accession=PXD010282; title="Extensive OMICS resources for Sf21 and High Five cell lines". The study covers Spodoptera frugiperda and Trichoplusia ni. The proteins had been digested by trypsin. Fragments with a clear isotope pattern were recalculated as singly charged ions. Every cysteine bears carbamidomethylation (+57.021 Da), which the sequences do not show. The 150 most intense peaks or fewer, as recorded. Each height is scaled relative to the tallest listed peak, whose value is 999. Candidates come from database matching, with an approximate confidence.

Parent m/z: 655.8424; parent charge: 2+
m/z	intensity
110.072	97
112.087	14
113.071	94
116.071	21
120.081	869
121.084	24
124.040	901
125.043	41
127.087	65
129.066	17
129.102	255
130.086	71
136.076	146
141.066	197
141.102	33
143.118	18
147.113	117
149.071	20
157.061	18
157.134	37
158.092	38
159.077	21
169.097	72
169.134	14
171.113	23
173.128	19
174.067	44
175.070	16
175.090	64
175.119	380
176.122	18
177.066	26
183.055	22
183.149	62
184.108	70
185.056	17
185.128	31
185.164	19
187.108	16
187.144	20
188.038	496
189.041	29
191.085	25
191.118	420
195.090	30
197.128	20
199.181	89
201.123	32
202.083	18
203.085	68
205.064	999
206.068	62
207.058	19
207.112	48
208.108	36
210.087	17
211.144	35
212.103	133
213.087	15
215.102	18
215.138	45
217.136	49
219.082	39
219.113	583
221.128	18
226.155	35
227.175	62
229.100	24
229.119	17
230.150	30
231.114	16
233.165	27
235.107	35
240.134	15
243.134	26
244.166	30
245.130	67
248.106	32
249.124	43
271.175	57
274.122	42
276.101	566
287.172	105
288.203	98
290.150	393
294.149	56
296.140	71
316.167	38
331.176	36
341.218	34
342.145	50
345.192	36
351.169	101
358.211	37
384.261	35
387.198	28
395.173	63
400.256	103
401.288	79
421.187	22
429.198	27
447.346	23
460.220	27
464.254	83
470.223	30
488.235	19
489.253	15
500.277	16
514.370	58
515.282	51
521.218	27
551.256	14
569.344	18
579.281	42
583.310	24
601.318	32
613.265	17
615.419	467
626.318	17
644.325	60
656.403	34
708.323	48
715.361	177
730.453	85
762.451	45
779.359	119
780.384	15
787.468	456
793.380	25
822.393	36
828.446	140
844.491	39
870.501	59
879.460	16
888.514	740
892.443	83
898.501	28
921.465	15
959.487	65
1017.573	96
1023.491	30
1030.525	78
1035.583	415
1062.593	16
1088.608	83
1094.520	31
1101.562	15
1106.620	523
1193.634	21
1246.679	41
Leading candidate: GM[Oxidation]AFTGDTLLIR
Conf.: 0.99
Modifications: oxidation on M2
Molecular formula: C57H95N15O18S
Calculated mass: 1309.6700 Da
Error: +0.2 ppm
Matched intensity: 55%
Bonds covered: 10 of 11
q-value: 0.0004
Order taken from the database: G1-M2
Assignments:
y1: 175.119
y2: 288.203
y3: 401.288
y4: 514.370
y5: 615.419
y6: 730.453
y7: 787.468
y8: 888.514
y9: 1035.583
y10: 1106.620
b2: 205.064
b3: 276.101
b10: 1023.491
y1-NH3: 158.092
y2-NH3: 271.175
y3-NH3: 384.261
y8-H2O: 870.501
y9-H2O: 1017.573
y10-H2O: 1088.608
b2-CH4SO: 141.066
b3-CH4SO: 212.103
b5-CH4SO: 460.220
b10-CH4SO: 959.487
a3: 248.106
internal-TG: 159.077
internal-TL-CO: 187.144
internal-AF-CO: 191.118
internal-TL-H2O: 197.128
internal-LL-CO: 199.181
internal-TL: 215.138
internal-AF: 219.113
internal-FT-CO: 221.128
internal-LL: 227.175
internal-FT-H2O: 231.114
internal-FT: 249.124
immonium R-NH3: 112.087
immonium F: 120.081
immonium F isotope: 121.084
y1 isotope: 176.122
b2 isotope: 206.068